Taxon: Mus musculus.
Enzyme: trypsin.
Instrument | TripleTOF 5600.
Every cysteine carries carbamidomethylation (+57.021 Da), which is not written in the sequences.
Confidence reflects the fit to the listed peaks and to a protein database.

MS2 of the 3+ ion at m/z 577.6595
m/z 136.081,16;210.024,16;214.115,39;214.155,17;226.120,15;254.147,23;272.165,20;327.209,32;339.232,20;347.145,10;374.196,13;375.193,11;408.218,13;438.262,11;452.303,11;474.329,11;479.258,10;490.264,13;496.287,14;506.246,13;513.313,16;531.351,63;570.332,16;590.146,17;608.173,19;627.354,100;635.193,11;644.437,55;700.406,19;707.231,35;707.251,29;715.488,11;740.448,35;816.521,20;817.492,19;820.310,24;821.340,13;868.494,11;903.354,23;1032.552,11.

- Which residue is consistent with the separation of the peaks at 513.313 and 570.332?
  The gap equals 57.019 and corresponds to glycine (G), which has a residue mass of 57.021.

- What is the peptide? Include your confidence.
  - NVLYPLYQLGGPQLR (confidence 0.99)

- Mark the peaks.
  214.115 (b2) | 490.264 (b4) | 496.287 (y4-17) | 513.313 (y4) | 570.332 (y5) | 627.354 (y6) | 700.406 (b6) | 740.448 (y7) | 868.494 (y8)

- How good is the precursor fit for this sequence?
  Calculated m/z 577.6578 implies an error of +3.0 ppm.

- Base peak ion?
  The peak at m/z 627.354 is assigned to y6, which represents the last 6 residues (GGPQLR), charge 1+.

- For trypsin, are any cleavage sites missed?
  No missed cleavages.

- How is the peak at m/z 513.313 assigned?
  The peak at m/z 513.313 is assigned to y4, which represents the last 4 residues (PQLR), charge 1+.